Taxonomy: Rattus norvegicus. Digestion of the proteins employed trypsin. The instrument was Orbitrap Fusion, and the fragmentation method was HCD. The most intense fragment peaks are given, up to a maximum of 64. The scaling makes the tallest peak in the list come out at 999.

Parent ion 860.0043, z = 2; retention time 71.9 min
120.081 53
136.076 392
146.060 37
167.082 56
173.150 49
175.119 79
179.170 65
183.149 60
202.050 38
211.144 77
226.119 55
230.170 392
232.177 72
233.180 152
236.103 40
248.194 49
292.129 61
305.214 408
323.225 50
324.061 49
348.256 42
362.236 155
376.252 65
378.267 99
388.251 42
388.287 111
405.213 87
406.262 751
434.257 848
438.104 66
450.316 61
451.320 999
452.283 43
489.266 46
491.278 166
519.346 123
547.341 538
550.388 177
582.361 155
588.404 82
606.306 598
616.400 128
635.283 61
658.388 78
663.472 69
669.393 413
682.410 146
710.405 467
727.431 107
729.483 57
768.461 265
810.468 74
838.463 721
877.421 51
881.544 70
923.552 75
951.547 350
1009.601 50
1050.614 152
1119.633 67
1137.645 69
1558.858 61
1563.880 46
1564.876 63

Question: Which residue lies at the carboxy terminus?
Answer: Lysine, written K.

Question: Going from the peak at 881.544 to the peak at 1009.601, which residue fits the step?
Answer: Delta = 128.057; match: glutamine (Q) (residue mass 128.059).

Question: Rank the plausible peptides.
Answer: (+304.21)-ELYQIVSMK(+304.21), 99%

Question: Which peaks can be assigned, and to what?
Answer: {"451.320": "y1", "434.257": "b1", "406.262": "a1", "838.463": "b4", "547.341": "b2", "710.405": "b3", "669.393": "y3", "305.214": "whole tag", "136.076": "imm Y", "951.547": "b5", "768.461": "y4", "582.361": "y2", "1050.614": "b6", "682.410": "a3", "519.346": "a2", "405.213": "LYQ internal", "923.552": "a5", "810.468": "a4", "881.544": "y5", "1137.645": "b7", "1119.633": "b7-H2O", "292.129": "YQ internal", "1009.601": "y6"}

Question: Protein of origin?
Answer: Mitochondrial glutathione transporter SLC25A40 (Slc25a40, Q498U3), residues 179 to 187; number of other genes with the same peptide: 1.

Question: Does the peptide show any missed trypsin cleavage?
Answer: No missed sites.

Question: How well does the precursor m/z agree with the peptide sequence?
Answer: The mass error is +0.4 ppm, as the calculated m/z is 860.0040.

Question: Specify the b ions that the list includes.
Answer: b1, b2, b3, b4, b5, b6 and b7.